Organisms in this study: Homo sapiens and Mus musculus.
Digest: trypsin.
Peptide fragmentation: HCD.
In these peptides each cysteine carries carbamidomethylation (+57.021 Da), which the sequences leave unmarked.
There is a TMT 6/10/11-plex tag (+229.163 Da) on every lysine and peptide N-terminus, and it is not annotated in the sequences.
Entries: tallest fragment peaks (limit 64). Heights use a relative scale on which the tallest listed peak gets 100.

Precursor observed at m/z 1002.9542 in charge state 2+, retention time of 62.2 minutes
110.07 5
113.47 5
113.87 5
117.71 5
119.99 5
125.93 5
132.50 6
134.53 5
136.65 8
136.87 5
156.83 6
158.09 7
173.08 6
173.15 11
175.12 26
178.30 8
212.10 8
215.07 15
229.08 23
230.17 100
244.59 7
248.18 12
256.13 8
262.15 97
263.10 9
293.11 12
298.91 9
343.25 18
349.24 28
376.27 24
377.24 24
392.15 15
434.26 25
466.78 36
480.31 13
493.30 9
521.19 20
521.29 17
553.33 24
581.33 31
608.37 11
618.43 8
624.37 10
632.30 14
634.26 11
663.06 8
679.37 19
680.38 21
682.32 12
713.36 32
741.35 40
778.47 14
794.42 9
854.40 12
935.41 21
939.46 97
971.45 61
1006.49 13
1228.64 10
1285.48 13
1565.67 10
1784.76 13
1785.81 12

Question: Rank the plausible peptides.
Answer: {"FGSWM[+15.9949]TDTMAPSADSR": "99%"}

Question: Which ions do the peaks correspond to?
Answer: 175.12: y1; 262.15: y2; 632.30: y6; 935.41: y9; 377.24: b1; 434.26: b2; 521.29: b3; 854.40: b5; 158.09: y1-NH3; 349.24: a1; 493.30: a3; 256.13: internal-APS; 230.17: tag ion

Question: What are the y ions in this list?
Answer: y1, y2, y6 and y9.

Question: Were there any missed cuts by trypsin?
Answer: None present.

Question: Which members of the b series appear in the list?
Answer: b1, b2, b3 and b5.